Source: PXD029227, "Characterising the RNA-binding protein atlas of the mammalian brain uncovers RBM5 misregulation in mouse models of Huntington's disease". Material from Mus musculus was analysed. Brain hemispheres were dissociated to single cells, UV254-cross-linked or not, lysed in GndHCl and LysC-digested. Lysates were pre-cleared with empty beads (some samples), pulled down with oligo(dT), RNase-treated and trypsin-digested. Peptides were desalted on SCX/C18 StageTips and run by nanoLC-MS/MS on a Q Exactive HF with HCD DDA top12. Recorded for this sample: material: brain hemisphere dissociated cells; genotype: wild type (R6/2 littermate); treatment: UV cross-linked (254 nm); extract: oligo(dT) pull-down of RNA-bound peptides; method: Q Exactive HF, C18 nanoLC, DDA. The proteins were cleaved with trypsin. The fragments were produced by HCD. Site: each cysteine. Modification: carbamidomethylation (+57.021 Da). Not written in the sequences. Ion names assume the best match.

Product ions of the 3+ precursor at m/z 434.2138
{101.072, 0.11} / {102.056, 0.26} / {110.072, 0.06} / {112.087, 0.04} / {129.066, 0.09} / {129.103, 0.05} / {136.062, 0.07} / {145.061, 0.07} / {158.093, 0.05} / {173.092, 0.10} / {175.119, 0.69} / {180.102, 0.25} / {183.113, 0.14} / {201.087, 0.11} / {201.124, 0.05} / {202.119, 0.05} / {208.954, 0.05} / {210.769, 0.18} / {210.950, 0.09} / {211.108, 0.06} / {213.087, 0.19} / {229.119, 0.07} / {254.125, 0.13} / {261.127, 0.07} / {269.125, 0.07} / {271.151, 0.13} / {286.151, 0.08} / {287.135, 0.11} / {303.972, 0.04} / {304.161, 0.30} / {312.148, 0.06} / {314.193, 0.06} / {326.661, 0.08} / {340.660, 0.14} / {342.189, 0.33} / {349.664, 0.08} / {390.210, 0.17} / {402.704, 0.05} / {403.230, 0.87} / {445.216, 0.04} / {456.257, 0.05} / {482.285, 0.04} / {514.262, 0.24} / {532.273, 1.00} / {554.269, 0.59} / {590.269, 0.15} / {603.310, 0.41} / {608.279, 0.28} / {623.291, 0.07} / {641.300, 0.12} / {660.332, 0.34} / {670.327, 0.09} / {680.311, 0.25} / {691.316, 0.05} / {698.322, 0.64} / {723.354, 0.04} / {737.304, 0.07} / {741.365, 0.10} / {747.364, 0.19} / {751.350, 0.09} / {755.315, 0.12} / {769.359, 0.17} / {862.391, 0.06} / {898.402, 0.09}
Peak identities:
532.273: y4
403.230: y3
175.119: y1
698.322: b7
554.269: b5
603.310: y5
660.332: y6
342.189: b3
304.161: y2
102.056: imm E
680.311: b7-H2O
514.262: y4-H2O
747.364: y7
213.087: PD internal
769.359: b8
340.660: b7-H2O 2+
254.125: b2-NH3
271.151: b2
641.300: b6
101.072: GA-CO internal
287.135: y2-NH3
201.087: AE internal
173.092: AE-CO internal
741.365: a8
898.402: b9
129.066: GA internal
670.327: a7
751.350: b8-H2O
349.664: b7 2+
286.151: y2-H2O
623.291: b6-H2O
145.061: SG internal
269.125: b5-NH3 2+
229.119: EV internal
862.391: y8
314.193: a3
312.148: b6-H2O 2+
211.108: EV-H2O internal
202.119: y3 2+
158.093: y1-NH3
201.124: EV-CO internal
112.087: imm R-NH3
Best hit: NRAPDSGAEVER
Probability: 99%
Chemical formula: C51H85N19O21 | Calculated monoisotopic mass: 1299.6167 Da | Error: +2.2 ppm | Share of listed intensity explained: 80% | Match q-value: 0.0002 | Source protein: Microtubule-associated protein 1A (Map1a, Q9QYR6) | Taxon: Mus musculus | Measured neutral mass: 1299.620 Da | Order not shown by the fragments: N1-R2